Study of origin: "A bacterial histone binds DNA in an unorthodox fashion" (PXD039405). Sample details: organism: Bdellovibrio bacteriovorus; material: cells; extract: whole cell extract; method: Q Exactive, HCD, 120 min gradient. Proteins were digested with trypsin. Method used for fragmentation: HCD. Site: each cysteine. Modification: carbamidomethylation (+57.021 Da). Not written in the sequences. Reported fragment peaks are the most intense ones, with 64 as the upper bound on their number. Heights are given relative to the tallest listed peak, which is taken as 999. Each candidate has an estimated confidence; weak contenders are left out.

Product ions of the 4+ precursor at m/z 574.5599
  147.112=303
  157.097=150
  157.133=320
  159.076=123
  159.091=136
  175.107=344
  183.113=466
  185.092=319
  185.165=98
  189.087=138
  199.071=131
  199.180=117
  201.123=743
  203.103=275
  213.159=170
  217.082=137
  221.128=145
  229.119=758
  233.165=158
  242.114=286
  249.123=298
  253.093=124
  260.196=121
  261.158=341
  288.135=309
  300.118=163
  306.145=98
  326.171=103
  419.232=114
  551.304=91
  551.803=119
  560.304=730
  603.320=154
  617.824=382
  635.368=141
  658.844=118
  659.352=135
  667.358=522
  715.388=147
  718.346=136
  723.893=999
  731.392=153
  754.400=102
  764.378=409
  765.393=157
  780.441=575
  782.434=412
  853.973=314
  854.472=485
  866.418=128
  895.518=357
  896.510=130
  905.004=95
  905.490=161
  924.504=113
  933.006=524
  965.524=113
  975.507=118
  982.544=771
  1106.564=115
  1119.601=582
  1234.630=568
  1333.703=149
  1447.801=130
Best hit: LDTTGTFILVDHSIFRAFNK
Chance of being right: 99%
Modified residues: none
Error: +2.0 ppm
Intensity explained: 78%
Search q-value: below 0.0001
From protein: Copper-containing nitrite reductase (B9G79_06270, A0A1Z3N6X4)
Residues: 293-312
Neutral mass: 2294.210 Da
Order not fixed by the main ion series: L1-D2, G5-T6, R16-F18
Identified fragments: y1+ at 147.112; y2+ at 261.158; y5+ at 635.368; y6+ at 782.434; y7+ at 895.518; y8+ at 982.544; y9+ at 1119.601; y9++ at 560.304; y10+ at 1234.630; y10++ at 617.824; y11+ at 1333.703; y11++ at 667.358; y12++ at 723.893; y13++ at 780.441; y14++ at 853.973; y16++ at 933.006; b2+ at 229.119; y6-NH3+ at 765.393; y8-NH3+ at 965.524; y9-H2O++ at 551.304; y9-NH3++ at 551.803; y11-NH3++ at 658.844; y12-NH3++ at 715.388; y16-NH3++ at 924.504; b7-H2O+ at 718.346; a2+ at 201.123; internal TG at 159.076; internal TT-CO at 175.107; internal TT-H2O at 185.092; internal LV-CO at 185.165; internal DT-CO at 189.087; internal DT-H2O at 199.071; internal TT at 203.103; internal LV at 213.159; internal DT at 217.082; internal TF-CO at 221.128; internal TF at 249.123; internal DH at 253.093; internal GTF-H2O at 288.135; internal GTF at 306.145; internal GTFI at 419.232; y14++ M+1 at 854.472